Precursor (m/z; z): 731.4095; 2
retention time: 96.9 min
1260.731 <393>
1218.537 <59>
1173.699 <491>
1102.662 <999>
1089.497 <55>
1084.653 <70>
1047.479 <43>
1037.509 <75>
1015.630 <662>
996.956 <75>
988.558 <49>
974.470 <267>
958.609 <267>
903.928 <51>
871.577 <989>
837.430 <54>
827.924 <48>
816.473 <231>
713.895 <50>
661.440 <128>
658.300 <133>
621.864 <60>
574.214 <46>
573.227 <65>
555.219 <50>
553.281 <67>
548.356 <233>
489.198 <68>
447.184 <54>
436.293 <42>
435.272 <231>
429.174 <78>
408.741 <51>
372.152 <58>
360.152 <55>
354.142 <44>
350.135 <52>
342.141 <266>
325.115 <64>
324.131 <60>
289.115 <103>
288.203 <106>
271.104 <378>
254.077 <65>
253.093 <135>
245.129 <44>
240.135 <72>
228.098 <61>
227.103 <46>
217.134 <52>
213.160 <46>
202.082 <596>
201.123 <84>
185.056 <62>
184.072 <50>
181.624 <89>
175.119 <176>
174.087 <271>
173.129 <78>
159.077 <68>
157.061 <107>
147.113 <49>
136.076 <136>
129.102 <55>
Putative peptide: NSSASGSPLLLFLR 0.99
Bond coverage: 11 of 13
Precursor neutral mass: 1460.804 Da
Assigned peaks: 1102.66 = y10, 871.58 = y7, 1015.63 = y9, 202.08 = b2, 1173.70 = y11, 1260.73 = y12, 271.10 = b3-18, 174.09 = a2, 958.61 = y8, 342.14 = b4-18, 548.36 = y4, 435.27 = y3, 175.12 = y1, 661.44 = y5, 288.20 = y2, 289.12 = b3, 429.17 = b5-18, 1084.65 = y10-18, 159.08 = SA internal, 573.23 = b7-18, 185.06 = b2-17, 621.86 = y12-18^2, 360.15 = b4, 447.18 = b5, 184.07 = b2-18, 574.21 = b7-17, 436.29 = y7^2
Apparently also in the isolation window: ADYFLYNDGVAENGIFQMK (3+), giving 147.11 = y1, 350.14 = b3, 553.28 = y4, 837.43 = y7, 1037.51 = y9

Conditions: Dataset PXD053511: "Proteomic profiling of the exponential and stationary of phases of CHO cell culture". The sample was taken from Cricetulus griseus. Experimental condition: strain: CHO-K1GS (non-antibody producing); material: cell pellet; medium: CD FortiCHO with 4 mM L-glutamine; treatment: cycloheximide before harvest; dose: 100 µg/ml for 5 min; time: 96 h (exponential phase). Enzyme: trypsin. Precursors were fragmented using HCD; instrument: Orbitrap Eclipse.